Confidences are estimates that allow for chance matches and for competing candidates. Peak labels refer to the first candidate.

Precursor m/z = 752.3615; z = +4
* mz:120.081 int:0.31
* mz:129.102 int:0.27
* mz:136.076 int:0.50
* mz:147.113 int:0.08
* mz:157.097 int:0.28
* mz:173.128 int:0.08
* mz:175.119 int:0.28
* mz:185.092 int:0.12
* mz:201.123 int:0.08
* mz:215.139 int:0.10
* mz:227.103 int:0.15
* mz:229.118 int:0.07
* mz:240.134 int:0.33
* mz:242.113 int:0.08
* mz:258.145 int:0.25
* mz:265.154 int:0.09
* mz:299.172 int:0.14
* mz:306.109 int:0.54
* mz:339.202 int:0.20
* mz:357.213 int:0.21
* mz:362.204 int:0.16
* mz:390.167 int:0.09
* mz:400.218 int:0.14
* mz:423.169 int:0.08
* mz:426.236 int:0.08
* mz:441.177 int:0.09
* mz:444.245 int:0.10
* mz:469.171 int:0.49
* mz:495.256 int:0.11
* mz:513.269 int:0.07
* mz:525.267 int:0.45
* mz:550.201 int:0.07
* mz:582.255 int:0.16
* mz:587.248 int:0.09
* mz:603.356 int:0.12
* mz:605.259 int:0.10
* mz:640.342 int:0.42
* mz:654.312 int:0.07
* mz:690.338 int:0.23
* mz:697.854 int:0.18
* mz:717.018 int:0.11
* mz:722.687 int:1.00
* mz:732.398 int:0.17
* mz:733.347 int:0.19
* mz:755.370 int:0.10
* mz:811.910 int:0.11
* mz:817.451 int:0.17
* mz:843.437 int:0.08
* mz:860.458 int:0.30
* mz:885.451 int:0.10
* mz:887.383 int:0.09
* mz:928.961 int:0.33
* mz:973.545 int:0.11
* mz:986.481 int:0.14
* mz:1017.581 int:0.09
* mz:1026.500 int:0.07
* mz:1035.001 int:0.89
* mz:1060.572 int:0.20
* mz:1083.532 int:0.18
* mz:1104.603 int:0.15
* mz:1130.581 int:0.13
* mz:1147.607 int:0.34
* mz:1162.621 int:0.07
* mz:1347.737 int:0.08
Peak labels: 120.081: Imm-F, 136.076: Imm-Y, 157.097: internal-SP-CO, 175.119: y1, 185.092: internal-SP, 201.123: internal-LD-CO, 215.139: internal-LT, 227.103: internal-PE, 229.118: internal-LD, 306.109: b2, 441.177: a3, 469.171: b3, 495.256: internal-FYLA, 582.255: b4, 640.342: y10++, 690.338: y17+++, 697.854: y11++, 722.687: y18+++, 755.370: y12++, 811.910: y13++, 885.451: y14++, 928.961: y15++, 986.481: y16++, 1026.500: y17-NH3++, 1035.001: y17++, 1083.532: y18++
Match: [+43.0058]-DFYLATSPPDSFLDDHHLTRPHPER, probability 0.99
Modified residues: carbamylation on the N-terminus
Formula: C134H192N38O42
From protein: 5'-AMP-activated protein kinase catalytic subunit alpha-1 (PRKAA1, Q13131)
Location: 350-374
Species: Homo sapiens
Observed mass: 3005.417 Da

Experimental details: Organism of origin: Homo sapiens. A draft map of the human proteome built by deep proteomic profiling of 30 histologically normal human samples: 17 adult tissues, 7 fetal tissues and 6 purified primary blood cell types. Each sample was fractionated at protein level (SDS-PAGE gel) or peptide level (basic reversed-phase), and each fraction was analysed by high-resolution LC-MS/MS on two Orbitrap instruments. Recorded for this sample: clinical group: histologically normal; time: adult; material: monocytes; extract: basic reversed-phase peptide fractionation; method: basic reversed-phase fractionation, LTQ Orbitrap Elite; fraction: 12. Enzyme used for proteolysis: trypsin. The fragmentation method was HCD.